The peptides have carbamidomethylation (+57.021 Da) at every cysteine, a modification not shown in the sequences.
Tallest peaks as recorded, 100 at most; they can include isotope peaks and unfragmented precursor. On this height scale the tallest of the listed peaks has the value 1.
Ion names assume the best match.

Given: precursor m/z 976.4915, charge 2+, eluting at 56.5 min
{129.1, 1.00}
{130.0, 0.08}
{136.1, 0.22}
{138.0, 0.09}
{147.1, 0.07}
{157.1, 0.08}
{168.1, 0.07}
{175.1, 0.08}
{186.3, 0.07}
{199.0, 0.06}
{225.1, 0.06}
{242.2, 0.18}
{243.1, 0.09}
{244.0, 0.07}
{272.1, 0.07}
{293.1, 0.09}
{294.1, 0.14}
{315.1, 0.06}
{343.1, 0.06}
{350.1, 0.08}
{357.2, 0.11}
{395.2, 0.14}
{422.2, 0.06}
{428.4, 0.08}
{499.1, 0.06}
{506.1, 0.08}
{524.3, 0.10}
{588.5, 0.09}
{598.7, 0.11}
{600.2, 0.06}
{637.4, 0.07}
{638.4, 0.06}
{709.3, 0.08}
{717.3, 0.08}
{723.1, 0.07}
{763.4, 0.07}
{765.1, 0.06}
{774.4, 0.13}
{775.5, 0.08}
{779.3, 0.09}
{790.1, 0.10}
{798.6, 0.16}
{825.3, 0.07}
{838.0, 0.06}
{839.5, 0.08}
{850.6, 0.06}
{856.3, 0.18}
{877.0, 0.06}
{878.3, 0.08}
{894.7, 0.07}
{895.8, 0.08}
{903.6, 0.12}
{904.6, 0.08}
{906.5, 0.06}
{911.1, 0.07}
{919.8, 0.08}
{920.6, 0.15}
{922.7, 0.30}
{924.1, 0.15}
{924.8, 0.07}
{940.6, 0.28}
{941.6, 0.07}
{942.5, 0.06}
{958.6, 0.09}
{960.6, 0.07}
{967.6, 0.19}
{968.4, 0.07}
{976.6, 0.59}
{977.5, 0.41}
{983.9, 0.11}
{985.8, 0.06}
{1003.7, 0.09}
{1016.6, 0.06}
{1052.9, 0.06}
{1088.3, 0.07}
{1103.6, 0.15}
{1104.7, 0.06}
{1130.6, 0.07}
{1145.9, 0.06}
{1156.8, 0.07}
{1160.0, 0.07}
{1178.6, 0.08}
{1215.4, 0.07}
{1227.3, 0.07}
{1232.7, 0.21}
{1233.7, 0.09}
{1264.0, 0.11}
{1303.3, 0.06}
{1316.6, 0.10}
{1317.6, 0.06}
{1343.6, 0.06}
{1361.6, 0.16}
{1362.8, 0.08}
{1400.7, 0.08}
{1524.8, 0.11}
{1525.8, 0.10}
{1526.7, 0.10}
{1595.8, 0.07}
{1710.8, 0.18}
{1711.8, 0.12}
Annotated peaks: 129.1 y_1-H2O, 136.1 Imm-Y, 147.1 y_1, 225.1 b_2-NH3, 242.2 b_2, 294.1 y_2, 357.2 b_3, 395.2 y_3, 428.4 b_4, 524.3 y_4, 637.4 y_5, 774.4 y_6, 775.5 y_6 iso1, 798.6 y_13^2+, 903.6 y_7, 904.6 y_7 iso1, 967.6 precursor-H2O^2+, 1016.6 y_8, 1103.6 y_9, 1104.7 y_9 iso1, 1178.6 b_10, 1232.7 y_10, 1233.7 y_10 iso1, 1361.6 y_11, 1524.8 y_12, 1525.8 y_12 iso1, 1595.8 y_13, 1710.8 y_14, 1711.8 y_14 iso1
First choice: LKN[+0.9840]AYEESLEHLETFK [99%]
Calculated monoisotopic mass: 1950.9575 Da
Mass error: +5.6 ppm
Cleavages seen: 14 of 15
Residues whose order the peaks leave open: L1-K2

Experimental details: In terms of species, the sample is from Homo sapiens. The proteins underwent trypsin digestion. Tandem mass spectra were obtained on Orbitrap Fusion by means of HCD fragmentation. Fragment masses are of low resolution, good to about 0.5 m/z.